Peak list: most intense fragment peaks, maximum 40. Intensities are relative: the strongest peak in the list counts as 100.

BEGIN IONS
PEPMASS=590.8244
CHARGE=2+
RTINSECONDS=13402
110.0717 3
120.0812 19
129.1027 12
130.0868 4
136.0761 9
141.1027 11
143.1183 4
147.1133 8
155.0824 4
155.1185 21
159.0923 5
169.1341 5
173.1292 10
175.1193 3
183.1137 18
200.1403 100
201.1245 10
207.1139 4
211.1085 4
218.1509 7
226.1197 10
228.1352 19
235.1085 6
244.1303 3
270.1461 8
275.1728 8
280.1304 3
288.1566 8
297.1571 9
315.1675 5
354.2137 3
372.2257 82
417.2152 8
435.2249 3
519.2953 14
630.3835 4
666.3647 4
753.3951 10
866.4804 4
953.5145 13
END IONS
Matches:
#1 NISLSFFPGAK (99%)
Modified residues: none
Molecular formula: C56H85N13O15
Precursor mass error: +4.6 ppm
Explained intensity: 78%
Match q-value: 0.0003
Fragment ions:
* 120.0812 = immonium F
* 129.1027 = y1-H2O
* 130.0868 = y1-NH3
* 147.1133 = y1
* 155.0824 = PG internal
* 200.1403 = a2
* 201.1245 = y2-NH3
* 207.1139 = SF-CO internal
* 211.1085 = b2-NH3
* 218.1509 = y2
* 226.1197 = PGA internal
* 228.1352 = b2
* 235.1085 = SF internal
* 270.1461 = SLS-H2O internal
* 275.1728 = y3
* 288.1566 = SLS internal
* 297.1571 = b3-H2O
* 315.1675 = b3
* 354.2137 = y4-H2O
* 372.2257 = y4
* 435.2249 = SLSF internal
* 519.2953 = y5
* 666.3647 = y6
* 753.3951 = y7
* 866.4804 = y8
* 953.5145 = y9

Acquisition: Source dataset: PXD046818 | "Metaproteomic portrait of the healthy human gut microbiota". enzyme=trypsin. Instrument used: orbitrap. Fragmentation used: HCD.